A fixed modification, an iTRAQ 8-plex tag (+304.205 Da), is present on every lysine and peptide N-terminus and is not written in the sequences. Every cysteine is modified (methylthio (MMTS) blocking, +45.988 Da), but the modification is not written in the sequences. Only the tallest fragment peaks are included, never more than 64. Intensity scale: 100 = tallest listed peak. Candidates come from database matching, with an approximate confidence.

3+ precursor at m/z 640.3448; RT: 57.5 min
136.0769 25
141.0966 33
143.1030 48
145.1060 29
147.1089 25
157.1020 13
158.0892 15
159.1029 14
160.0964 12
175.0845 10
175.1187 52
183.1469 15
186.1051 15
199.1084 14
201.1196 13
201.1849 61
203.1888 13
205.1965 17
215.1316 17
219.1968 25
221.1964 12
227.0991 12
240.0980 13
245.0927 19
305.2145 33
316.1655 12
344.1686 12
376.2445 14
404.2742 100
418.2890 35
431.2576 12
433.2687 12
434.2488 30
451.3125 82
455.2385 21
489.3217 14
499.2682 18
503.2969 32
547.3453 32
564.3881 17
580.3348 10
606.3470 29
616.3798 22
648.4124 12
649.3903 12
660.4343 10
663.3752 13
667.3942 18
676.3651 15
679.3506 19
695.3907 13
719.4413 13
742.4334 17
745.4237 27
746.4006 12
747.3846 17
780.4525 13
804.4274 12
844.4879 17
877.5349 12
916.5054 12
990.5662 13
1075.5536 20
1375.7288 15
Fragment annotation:
175.1187	y1 +R
503.2969	y4 +SQL
616.3798	y5 +L
745.4237	y6 +E
844.4879	y7 +V
434.2488	b1 +E
547.3453	b2 +I
804.4274	b4 +EQ
1075.5536	b7 +EAA
305.2145	tag ion
Likeliest peptide: EIEQEAAVELSQLR
Estimated probability: 90%
Modified residues: only the fixed ones
Error: -9.8 ppm
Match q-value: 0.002
Measured neutral mass: 1918.013 Da

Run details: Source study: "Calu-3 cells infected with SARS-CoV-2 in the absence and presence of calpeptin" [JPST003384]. The biological material was derived from Homo sapiens. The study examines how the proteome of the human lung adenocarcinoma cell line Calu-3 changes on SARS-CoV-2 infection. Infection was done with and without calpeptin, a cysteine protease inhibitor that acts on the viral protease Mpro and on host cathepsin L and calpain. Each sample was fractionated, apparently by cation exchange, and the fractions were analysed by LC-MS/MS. Recorded for this sample: strain: Calu-3; material: cells. The protease here was trypsin. These spectra were measured on TripleTOF 5600.